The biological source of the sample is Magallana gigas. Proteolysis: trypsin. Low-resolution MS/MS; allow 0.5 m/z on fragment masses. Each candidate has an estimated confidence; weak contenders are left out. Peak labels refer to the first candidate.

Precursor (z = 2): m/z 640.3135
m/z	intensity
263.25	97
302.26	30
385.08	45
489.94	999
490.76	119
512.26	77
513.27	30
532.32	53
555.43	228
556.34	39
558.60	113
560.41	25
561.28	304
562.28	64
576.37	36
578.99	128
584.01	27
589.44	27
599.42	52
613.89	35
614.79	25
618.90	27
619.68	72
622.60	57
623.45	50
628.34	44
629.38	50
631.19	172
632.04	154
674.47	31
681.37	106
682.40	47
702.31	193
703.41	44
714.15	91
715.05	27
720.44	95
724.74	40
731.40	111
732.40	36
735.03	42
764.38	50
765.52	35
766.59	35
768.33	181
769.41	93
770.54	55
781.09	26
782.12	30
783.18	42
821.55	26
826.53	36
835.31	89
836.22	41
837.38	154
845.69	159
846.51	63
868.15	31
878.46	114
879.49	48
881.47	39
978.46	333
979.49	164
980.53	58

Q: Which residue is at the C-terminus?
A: Arginine, written R.

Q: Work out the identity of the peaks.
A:
m/z 681.37: y5
m/z 768.33: y6
m/z 881.47: y7
m/z 978.46: y8
m/z 489.94: y8^2
m/z 555.43: y9^2
m/z 302.26: b3
m/z 512.26: b5
m/z 599.42: b6
m/z 631.19: p-H2O^2
m/z 513.27: b5 13C
m/z 682.40: y5 13C
m/z 769.41: y6 13C
m/z 979.49: y8 13C

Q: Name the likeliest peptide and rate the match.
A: LGMPISPYMDR
Assignment confidence: confident

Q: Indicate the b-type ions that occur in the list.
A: b3, b5 and b6.

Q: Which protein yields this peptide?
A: Phosphodiesterase (A0A8W8J5M3), residues 685 to 695 (not unique: other genes encoding it, 4).

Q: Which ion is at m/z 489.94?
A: m/z 489.94, ion y8^2, the last 8 residues (PISPYMDR), charge 2+.

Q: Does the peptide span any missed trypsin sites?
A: None present.